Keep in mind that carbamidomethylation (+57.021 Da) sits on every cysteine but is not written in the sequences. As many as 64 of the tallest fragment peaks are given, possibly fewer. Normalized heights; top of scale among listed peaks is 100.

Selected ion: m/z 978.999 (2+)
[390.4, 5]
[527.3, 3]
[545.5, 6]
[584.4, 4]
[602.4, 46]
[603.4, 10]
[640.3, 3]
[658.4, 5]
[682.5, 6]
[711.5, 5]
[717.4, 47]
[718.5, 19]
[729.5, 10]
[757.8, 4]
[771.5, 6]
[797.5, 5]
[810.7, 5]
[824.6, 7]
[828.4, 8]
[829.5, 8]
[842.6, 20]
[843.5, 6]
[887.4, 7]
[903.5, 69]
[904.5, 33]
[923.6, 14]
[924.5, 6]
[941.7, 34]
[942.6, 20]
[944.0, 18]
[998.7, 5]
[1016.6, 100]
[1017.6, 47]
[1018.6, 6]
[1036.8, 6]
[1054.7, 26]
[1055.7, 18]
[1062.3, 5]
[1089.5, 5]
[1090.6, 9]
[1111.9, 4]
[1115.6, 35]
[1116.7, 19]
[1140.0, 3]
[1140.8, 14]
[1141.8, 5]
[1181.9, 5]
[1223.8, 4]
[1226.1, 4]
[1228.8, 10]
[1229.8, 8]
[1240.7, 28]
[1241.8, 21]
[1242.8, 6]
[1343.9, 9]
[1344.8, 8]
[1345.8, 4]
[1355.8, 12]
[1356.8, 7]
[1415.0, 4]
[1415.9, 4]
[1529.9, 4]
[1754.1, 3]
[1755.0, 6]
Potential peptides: no peptide assigned
Observed mass: 1955.983 Da

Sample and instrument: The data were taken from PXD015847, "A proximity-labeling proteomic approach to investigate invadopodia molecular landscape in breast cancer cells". This one is from Homo sapiens. The sample: strain: MDA-MB-231; material: cells; extract: avidin pulldown of biotinylated proteins. Digestion of the proteins employed trypsin. Acquisition was done on LTQ Orbitrap Velos. Fragments were measured at unit resolution, so match them within 0.5 m/z.